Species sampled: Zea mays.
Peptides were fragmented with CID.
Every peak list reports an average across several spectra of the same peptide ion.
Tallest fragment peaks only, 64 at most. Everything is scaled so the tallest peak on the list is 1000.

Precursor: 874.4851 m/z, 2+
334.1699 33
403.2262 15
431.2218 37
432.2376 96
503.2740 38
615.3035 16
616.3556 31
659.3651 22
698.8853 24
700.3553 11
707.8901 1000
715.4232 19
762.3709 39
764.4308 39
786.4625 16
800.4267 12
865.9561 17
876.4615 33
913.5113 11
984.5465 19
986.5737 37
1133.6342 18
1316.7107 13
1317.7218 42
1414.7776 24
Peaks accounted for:
432.24: y4
503.27: y5
616.36: y6
715.42: y7
786.46: y8
986.57: y10
1133.63: y11
1317.72: y13
659.37: y13(2+)
1414.78: y14
707.89: y14(2+)
764.43: y15(2+)
334.17: b3
431.22: b4
615.30: b6
762.37: b7
1316.71: b13
698.89: y14-H2O(2+)
403.23: a4
865.96: precursor-NH3(2+)
Peptide candidates:
  YGLPPSFLSAVLAPSTK: 0.99
PTMs: none
Intensity explained: 95%
Order taken from the database: Y1-G2, P5-S6, L8-S9, P14-K17